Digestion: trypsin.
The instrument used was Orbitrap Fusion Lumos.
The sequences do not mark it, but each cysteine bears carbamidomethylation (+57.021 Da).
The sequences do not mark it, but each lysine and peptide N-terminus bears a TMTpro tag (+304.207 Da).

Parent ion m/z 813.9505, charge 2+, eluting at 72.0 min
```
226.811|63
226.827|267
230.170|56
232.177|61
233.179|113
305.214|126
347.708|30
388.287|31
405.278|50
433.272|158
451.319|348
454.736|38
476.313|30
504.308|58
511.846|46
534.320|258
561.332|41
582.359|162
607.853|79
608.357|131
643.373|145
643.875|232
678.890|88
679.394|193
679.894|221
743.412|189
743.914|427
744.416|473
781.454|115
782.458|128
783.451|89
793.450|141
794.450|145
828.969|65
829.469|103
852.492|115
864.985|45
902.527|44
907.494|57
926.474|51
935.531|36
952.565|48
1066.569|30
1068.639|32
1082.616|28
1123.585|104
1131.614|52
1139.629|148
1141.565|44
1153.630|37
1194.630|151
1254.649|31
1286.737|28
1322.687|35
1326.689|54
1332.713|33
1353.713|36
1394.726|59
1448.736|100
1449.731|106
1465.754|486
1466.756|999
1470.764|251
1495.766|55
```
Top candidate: QAGMSFSQLVVR
Posterior probability: 90%
PTMs: only the fixed ones
Chemical formula: C65[13C]7H120N18[15N]2O20S
Cleavages seen: 8 of 11
Order not fixed by the main ion series: S5-F6, S7-Q8, V11-R12
Assignments:
305.214,intact tag
405.278,a1
433.272,b1
476.313,a2
504.308,b2
561.332,b3
926.474,b6
935.531,y8
1066.569,y9
1123.585,y10
1141.565,b8
1194.630,y11
1254.649,b9
1353.713,b10